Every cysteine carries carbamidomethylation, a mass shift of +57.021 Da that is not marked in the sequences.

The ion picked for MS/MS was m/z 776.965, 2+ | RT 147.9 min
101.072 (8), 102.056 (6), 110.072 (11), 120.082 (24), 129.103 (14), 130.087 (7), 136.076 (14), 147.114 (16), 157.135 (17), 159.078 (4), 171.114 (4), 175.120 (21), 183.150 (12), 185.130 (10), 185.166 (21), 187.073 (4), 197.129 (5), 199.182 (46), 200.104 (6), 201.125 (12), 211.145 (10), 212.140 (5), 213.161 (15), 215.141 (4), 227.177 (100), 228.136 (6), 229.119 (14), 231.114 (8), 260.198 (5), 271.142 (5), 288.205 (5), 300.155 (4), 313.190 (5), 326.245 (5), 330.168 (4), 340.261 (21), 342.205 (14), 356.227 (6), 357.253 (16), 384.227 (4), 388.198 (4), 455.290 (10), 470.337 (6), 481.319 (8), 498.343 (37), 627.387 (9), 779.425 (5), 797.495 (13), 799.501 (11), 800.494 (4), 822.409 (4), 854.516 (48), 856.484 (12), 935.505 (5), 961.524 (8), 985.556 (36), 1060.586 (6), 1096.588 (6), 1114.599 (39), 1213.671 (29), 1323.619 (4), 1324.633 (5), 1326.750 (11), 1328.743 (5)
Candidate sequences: {"ILIVEMGGLEPLIR": "high, 99%"}
Modifications: none | Molecular formula: C71H125N17O19S | Calculated mass: 1551.9058 Da | Intensity explained: 67% | Bonds covered: 10 of 13 | Protein: Vacuolar protein 8 (VAC8, Q59MN0) | Location: 122-135 | Measured neutral mass: 1551.915 Da
Peak annotations:
mz,ion
175.120,y1
288.205,y2
498.343,y4
627.387,y5
797.495,y7
854.516,y8
985.556,y9
1114.599,y10
1213.671,y11
1326.750,y12
227.177,b2
340.261,b3
481.319,y4-NH3
1096.588,y10-H2O
199.182,a2
171.114,int. GL
183.150,int. PL-CO
185.166,int. IV-CO
201.125,int. VE-CO
211.145,int. PL
213.161,int. IV
228.136,int. GGL
229.119,int. VE
300.155,int. GLE
326.245,int. LIV
342.205,int. IVE
455.290,int. LIVE
102.056,imm E

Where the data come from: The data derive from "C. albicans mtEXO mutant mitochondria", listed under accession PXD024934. Species of origin: Candida albicans. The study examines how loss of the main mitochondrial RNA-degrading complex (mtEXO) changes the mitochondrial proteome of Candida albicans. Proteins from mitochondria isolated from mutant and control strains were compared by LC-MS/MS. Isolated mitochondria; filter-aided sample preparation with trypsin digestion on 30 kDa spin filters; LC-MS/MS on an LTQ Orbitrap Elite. Conditions of this sample: material: isolated mitochondria; extract: FASP trypsin digest. Digested with trypsin. Acquisition: HCD on LTQ Orbitrap Elite.